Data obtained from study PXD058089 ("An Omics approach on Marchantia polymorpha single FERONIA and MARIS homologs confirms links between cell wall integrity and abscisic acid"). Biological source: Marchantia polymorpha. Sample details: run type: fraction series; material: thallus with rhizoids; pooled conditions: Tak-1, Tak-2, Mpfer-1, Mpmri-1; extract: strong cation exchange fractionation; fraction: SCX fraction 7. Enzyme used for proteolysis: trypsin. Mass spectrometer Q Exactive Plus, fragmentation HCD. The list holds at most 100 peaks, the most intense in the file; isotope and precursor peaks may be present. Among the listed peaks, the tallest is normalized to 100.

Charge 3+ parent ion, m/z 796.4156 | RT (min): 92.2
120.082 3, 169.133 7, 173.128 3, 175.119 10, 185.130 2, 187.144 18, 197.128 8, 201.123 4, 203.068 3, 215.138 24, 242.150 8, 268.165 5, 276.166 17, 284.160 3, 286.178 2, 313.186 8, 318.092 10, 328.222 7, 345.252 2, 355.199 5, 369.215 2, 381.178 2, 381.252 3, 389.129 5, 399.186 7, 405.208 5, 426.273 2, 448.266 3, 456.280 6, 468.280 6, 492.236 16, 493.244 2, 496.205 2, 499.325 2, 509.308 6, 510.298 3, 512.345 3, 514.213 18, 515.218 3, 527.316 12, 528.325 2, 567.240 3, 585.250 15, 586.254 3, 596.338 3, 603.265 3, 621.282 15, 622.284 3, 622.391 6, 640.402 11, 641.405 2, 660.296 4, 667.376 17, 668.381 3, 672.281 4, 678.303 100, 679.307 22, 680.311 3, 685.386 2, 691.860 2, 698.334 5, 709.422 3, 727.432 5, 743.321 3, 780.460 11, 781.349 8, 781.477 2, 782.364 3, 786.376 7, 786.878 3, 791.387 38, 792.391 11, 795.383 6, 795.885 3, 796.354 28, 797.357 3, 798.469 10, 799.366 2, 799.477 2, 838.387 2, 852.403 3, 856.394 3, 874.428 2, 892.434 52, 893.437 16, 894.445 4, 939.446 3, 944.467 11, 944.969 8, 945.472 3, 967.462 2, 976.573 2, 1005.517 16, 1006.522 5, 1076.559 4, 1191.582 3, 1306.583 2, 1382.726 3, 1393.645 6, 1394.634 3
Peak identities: 175.119 is y1+ | 276.166 is y2+ | 405.208 is y3+ | 492.236 is y4+ | 621.282 is y5+ | 678.303 is y6+ | 791.387 is y7+ | 892.434 is y8+ | 1005.517 is y9+ | 1076.559 is y10+ | 1191.582 is y11+ | 1393.645 is y13+ | 215.138 is b2+ | 328.222 is b3+ | 456.280 is b4+ | 527.316 is b5+ | 640.402 is b6+ | 727.432 is b7+ | 798.469 is b8+ | 660.296 is y6-H2O+ | 786.376 is y15-H2O++ | 197.128 is b2-H2O+ | 509.308 is b5-H2O+ | 622.391 is b6-H2O+ | 709.422 is b7-H2O+ | 780.460 is b8-H2O+ | 976.573 is b10-H2O+ | 187.144 is a2+ | 499.325 is a5+ | 173.128 is int(LS-CO) | 201.123 is int(LS) | 242.150 is int(LQ) | 268.165 is int(APV) | 284.160 is int(PVS) | 313.186 is int(LQA) | 318.092 is int(SDD) | 355.199 is int(SAPV) | 389.129 is int(SDDA) | 399.186 is int(PVSD) | 426.273 is int(LLQA) | 514.213 is int(PVSDD) | 585.250 is int(PVSDDA) | 493.244 is y4+ M+1 | 515.218 is int(PVSDD) M+1 | 528.325 is b5+ M+1 | 586.254 is int(PVSDDA) M+1 | 622.284 is y5+ M+1 | 641.405 is b6+ M+1 | 679.307 is y6+ M+1 | 680.311 is y6+ M+2 | 786.878 is y15-H2O++ M+1 | 792.391 is y7+ M+1 | 799.477 is b8+ M+1 | 893.437 is y8+ M+1 | 894.445 is y8+ M+2 | 1006.522 is y9+ M+1
Ranked matches:
1) TLLQALSAPVSDDALTLGESETR: almost certain
Modified residues: none; Elemental formula: C101H171N27O39; Mass error: +0.9 ppm; Explained intensity: 76%; Measured neutral mass: 2386.225 Da; Residues the ladder does not order: T1-L2, P9-V10, S11-D12